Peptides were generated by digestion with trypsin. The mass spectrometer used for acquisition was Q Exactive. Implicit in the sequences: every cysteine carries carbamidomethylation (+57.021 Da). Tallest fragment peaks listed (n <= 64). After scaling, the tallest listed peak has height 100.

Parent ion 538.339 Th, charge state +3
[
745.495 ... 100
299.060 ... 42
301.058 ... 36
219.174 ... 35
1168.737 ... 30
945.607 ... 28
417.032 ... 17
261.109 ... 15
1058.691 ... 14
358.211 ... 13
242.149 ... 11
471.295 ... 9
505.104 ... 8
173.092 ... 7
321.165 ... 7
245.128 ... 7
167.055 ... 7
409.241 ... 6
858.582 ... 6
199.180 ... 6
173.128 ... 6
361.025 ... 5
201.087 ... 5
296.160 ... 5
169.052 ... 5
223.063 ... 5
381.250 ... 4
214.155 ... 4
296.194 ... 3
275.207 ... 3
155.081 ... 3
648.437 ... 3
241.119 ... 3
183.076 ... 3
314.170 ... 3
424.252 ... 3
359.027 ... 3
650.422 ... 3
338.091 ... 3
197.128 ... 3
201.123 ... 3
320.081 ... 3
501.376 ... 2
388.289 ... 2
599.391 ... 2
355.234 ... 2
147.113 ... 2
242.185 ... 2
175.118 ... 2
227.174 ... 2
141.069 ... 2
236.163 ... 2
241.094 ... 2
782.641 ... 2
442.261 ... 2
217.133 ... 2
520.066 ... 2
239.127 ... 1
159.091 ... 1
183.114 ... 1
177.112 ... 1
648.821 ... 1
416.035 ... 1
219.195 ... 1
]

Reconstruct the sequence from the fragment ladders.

The neutral mass calculated from the precursor m/z 538.339 and charge 3+ is 1611.995 Da.

y series, read from the C-terminus, beginning at water plus a proton (19.018):
y1 147.113: +128.095 = K
y2 275.207: +128.094 = K
y3 388.289: +113.082 = L/I
y4 501.376: +113.087 = L/I
y5 648.437: +147.061 = F
y6 745.495: +97.058 = P
y7 858.582: +113.087 = L/I
y8 945.607: +87.025 = S
y9 1058.691: +113.084 = L/I
Last y -> MH+ (whole peptide): 554.31 = an unassigned stretch

Here is the b series, read from the N-terminus and starting from a proton (1.007):
b2 201.087: +200.080 = a gap, perhaps A + E
b3 314.170: +113.083 = L/I

The complement of y 1058.691 lies 241.15 from b 314.170: a gap, perhaps L/I + Q

So far the sequence reads <200.080>L<241.15>LSLPFLLKK, with masses in place of the unread parts. L = Leu or Ile.

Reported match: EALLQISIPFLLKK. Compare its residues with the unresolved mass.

- EA: calculated 200.080, observed 200.080
- LQ: calculated 241.143, observed 241.15
The whole peptide comes to 1611.996 Da, against 1611.995 measured.

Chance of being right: 99%
Labelled peaks: y6 (745.495) | y10-H2O (1168.737) | y8 (945.607) | y9 (1058.691) | internal IPF (358.211) | internal LQ (242.149) | internal IPFL (471.295) | a2 (173.092) | internal PF (245.128) | b4-H2O (409.241) | y7 (858.582) | internal LL-CO (199.180) | internal IS-CO (173.128) | b2 (201.087) | b3-H2O (296.160) | internal LQ-CO (214.155) | y2 (275.207) | y5 (648.437) | b2-H2O (183.076) | b3 (314.170) | y11(2+) (650.422) | internal IS (201.123) | y4 (501.376) | y3 (388.289) | internal PFLLK (599.391) | internal LLQ (355.234) | y1 (147.113) | internal LK (242.185) | internal LL (227.174) | internal LQIS (442.261) | internal PF-CO (217.133)